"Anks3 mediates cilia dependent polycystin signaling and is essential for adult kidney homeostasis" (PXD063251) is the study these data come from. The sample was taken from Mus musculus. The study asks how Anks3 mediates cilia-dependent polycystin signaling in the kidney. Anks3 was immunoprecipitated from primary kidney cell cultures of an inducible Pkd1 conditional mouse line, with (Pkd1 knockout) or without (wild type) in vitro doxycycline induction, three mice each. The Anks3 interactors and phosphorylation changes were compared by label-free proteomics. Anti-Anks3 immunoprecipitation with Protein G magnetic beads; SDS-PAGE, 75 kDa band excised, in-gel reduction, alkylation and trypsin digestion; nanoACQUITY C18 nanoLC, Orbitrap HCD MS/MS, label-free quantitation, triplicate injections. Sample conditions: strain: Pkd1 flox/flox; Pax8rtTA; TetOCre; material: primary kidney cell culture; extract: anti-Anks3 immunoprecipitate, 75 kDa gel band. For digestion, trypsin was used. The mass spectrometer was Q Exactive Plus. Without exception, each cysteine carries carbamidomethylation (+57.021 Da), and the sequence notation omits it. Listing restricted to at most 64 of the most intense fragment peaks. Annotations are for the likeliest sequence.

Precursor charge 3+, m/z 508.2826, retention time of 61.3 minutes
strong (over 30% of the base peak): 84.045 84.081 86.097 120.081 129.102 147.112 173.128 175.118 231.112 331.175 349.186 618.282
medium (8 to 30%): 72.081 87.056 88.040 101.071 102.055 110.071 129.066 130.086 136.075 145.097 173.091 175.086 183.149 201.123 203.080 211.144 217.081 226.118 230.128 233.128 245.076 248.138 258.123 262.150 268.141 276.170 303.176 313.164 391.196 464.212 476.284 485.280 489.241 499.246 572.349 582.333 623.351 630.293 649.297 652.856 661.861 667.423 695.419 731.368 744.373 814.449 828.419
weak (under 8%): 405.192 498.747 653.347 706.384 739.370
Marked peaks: y1 +R at 175.118, y2 +Q at 303.176, y4 +GE at 489.241, y5 +E at 618.282, y6 +L at 731.368, y7 +P at 828.419, y11 2+ at 661.861, b2 +SI at 201.123, b4 +QR at 485.280, b5 +P at 582.333, b6 +L at 695.419, y11-H2O 2+ at 652.856, y11-NH3 2+ at 653.347, a2 at 173.128, a6 at 667.423, Imm-E-H2O at 84.045, Imm-L/I at 86.097, Imm-Q at 101.071, Imm-E at 102.055
Peptide call: SIQRPLPLEGEQR
Estimated confidence: almost certain, 99%
Mods: none | Source protein: NEDD4-binding protein 2-like 2 (N4bp2l2, Q8JZS6) | Residues: 546-558 | Protein's organism: Mus musculus | Order not fixed by the main ion series: S1-I2, Q3-R4, G10-E11